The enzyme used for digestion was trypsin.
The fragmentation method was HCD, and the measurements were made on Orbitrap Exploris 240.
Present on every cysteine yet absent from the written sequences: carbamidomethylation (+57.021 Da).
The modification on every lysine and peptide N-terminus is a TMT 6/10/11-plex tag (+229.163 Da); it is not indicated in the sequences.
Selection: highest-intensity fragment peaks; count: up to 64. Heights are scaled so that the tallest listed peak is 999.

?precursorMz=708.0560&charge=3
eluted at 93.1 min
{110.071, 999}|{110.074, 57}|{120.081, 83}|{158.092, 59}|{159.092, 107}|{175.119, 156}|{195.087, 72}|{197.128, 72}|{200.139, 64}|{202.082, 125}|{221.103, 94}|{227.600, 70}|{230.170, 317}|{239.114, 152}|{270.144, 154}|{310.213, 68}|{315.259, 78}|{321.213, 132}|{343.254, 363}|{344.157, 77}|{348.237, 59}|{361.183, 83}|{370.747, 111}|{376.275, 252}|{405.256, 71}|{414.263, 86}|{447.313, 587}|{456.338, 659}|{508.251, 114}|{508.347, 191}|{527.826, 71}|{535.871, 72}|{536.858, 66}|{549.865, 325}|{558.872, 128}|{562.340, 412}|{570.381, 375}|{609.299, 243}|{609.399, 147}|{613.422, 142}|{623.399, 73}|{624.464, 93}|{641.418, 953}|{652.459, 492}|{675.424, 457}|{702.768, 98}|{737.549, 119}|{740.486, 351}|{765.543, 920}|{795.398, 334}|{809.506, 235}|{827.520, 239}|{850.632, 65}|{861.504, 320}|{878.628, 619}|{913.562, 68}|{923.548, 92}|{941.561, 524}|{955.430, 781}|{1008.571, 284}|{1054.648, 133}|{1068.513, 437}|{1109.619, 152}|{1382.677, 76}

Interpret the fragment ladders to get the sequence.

Precursor at m/z 708.0560 and 3+, hence neutral mass 2121.146 Da.

y-ion series, C-terminus onward, starting at 19.018 (water plus a proton):
y1 175.119: +156.101 = R
y ion 361.183: +186.064 = a mass that would fit W, or A + D, or E + G
y ion 508.251: +147.068 = F
y ion 609.299: +101.048 = T
y ion 795.398: +186.099 = a mass that would fit W, or S + V
y ion 955.430: +160.032 = C(+57.02)
y ion 1068.513: +113.083 = L/I
y ion 1382.677: +314.164 = residues not identified by this step
Remainder from the last y ion to MH+: 739.48 = residues not identified by this step

The b ladder begins at 1.007 (a proton) and is read from the N-terminus:
b1 343.254: +342.247 = L/I with the terminal +229.16
b2 456.338: +113.084 = L/I
b3 570.381: +114.043 = N
b4 641.418: +71.037 = A
b5 740.486: +99.068 = V
b6 827.520: +87.034 = S
b7 941.561: +114.041 = N
b8 1054.648: +113.087 = L/I

From these steps alone: LLNAVSNLLC[186.099 Da]TF[186.064 Da]R. I and L are not distinguished.

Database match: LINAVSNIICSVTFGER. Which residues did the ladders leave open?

Gap 186.099 -> SV (186.100)
Gap 186.064 -> GE (186.064)
Whole peptide: calculated 2121.146 Da, measured 2121.146.

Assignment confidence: 0.99
Assigned peaks: y1+ 175.119, y3+ 361.183, y4+ 508.251, y5+ 609.299, y7+ 795.398, y8+ 955.430, y9+ 1068.513, y12+ 1382.677, b1+ 343.254, b2+ 456.338, b3+ 570.381, b4+ 641.418, b5+ 740.486, b6+ 827.520, b7+ 941.561, b8+ 1054.648, y1-NH3+ 158.092, y3-NH3+ 344.157, b6-H2O+ 809.506, b7-H2O+ 923.548, a1+ 315.259, a4+ 613.422, a7+ 913.562, internal SN 202.082, immonium F 120.081, intact tag 230.170
Another precursor seems to contribute: LLPVLIHTFWIDAK/3 at m/z 708.77, with y1+ 376.275, y2+ 447.313, y3+ 562.340, b4+ 652.459, y4+ 675.424, b5+ 765.543, y5+ 861.504, b6+ 878.628, y6+ 1008.571, y7+ 1109.619